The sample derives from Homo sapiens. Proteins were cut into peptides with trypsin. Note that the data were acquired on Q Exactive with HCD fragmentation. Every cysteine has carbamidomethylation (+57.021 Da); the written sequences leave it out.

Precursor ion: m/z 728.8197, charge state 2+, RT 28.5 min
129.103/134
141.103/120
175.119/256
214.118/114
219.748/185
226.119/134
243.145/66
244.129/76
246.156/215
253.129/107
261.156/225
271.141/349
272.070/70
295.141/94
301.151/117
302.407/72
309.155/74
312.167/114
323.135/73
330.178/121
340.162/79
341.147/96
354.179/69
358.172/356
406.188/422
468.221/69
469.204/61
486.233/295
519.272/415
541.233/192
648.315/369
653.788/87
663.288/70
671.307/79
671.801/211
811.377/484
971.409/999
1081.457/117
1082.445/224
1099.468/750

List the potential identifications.
DK[GG]QCYELCAR
Confidence: near certain

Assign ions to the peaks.
971.41 y(7), 1099.47 y(8), 811.38 y(6), 406.19 y(3), 519.27 y(4), 648.32 y(5), 358.17 b(2), 486.23 b(3), 175.12 y(1), 1082.45 y(8)-NH3, 246.16 y(2), 541.23 y(8)-H2O 2+, 330.18 a(2), 1081.46 y(8)-H2O, 341.15 b(2)-NH3, 340.16 b(2)-H2O, 671.31 y(9) 2+, 468.22 b(3)-H2O, 469.20 b(3)-NH3